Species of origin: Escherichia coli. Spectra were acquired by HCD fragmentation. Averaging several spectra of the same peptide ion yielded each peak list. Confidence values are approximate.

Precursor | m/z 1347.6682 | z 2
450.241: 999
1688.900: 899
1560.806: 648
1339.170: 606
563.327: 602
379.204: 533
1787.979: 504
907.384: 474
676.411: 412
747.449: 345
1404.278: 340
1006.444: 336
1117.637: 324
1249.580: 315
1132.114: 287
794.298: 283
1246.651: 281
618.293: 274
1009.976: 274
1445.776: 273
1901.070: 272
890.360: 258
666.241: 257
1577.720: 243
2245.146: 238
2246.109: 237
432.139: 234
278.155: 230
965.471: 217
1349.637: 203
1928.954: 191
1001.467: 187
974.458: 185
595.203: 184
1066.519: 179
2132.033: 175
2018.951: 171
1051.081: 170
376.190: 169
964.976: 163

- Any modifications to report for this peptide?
  No reportable modification.

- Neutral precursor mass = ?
  (m/z − 1.00728) × 2 = 2693.322 Da.

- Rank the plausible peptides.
  SDNDYAQLVKDVNDEQLALIATMK
Confidence: high

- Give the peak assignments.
  y2 at 278.16 | y3 at 379.20 | y4 at 450.24 | y5 at 563.33 | y6 at 676.41 | y7 at 747.45 | y10 at 1117.64 | y13 at 1445.78 | y14 at 1560.81 | y15 at 1688.90 | y16 at 1787.98 | y17 at 1901.07 | y20^2 at 1132.11 | y22^2 at 1246.65 | b4 at 432.14 | b5 at 595.20 | b6 at 666.24 | b7 at 794.30 | b8 at 907.38 | b11 at 1249.58 | b14 at 1577.72 | b17^2 at 974.46 | b18 at 2018.95 | b18^2 at 1009.98 | b19 at 2132.03 | b19^2 at 1066.52 | b8-17 at 890.36 | b18-17^2 at 1001.47 | parent-17^2 at 1339.17

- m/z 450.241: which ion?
  m/z 450.241: y4, the last 4 residues (ATMK), charge 1+.

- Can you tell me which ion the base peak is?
  That's y4 at m/z 450.241, in other words the last 4 residues (ATMK), charge 1+.